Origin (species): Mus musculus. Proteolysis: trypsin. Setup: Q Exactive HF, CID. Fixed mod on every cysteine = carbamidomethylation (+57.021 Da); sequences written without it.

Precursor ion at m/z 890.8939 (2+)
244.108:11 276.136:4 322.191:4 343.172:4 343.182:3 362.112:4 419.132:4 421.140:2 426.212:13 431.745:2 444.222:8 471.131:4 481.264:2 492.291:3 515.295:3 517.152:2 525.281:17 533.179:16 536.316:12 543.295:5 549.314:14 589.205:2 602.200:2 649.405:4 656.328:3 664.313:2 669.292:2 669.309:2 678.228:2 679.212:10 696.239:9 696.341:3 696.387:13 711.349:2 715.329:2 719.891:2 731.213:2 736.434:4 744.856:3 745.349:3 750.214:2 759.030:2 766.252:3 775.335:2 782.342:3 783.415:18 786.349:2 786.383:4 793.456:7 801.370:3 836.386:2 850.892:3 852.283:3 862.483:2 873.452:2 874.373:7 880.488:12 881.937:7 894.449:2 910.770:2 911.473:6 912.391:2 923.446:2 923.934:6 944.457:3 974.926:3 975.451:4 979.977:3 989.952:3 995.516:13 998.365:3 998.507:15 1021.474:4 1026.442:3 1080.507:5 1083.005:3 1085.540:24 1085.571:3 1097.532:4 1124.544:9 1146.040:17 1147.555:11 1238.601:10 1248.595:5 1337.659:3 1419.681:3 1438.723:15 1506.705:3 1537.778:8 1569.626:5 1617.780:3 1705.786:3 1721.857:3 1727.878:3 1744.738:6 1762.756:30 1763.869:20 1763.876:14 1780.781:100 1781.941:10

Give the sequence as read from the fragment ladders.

The precursor ion at m/z 890.8939 carries charge 2+, so its neutral mass is 1779.773 Da.

y series read C-terminus first; origin at water plus a proton (19.018):
y(n) 492.291: +473.273 = an unresolved gap
y(n) 549.314: +57.023 = G
y(n) 696.387: +147.073 = F
y(n) 783.415: +87.028 = S
y(n) 911.473: +128.058 = Q
y(n) 998.507: +87.034 = S
y(n) 1085.540: +87.033 = S
y(n) 1248.595: +163.055 = Y
y(n) 1506.705: +258.110 = an unresolved gap
What is left from the last y ion to MH+: 274.08 = a gap that fits C(+57.02) + N (order open)

Starting from a proton (1.007), the b series reads from the N-terminus:
b(n) 362.112: +361.105 = an unresolved gap
b(n) 419.132: +57.020 = G
b(n) 533.179: +114.047 = N
b(n) 696.239: +163.060 = Y
b(n) 998.365: +302.126 = an unresolved gap

Joining the ladders at b 362.112 and y 1506.705: 87.03 = S

From these steps alone: <274.08>SGNYSSQSFG<473.273>.

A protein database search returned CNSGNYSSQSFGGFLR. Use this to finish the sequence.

C[+57.0215]N weighs 274.074, for the gap of 274.08.
GFLR weighs 473.275, for the gap of 473.273.
Calculated mass 1779.763 Da; observed 1779.773 Da.

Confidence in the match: almost certain
Annotated peaks:
362.112 → b3
419.132 → b4
492.291 → y4
533.179 → b5
549.314 → y5
678.228 → b6-H2O
679.212 → b6-NH3
696.239 → b6
696.387 → y6
744.856 → y14-H2O 2+
745.349 → y14-NH3 2+
766.252 → b7-NH3
783.415 → y7
852.283 → b8-H2O
894.449 → y8-NH3
911.473 → y8
998.365 → b9
998.507 → y9
1085.540 → y10
1248.595 → y11
1419.681 → y13
1506.705 → y14
1780.781 → p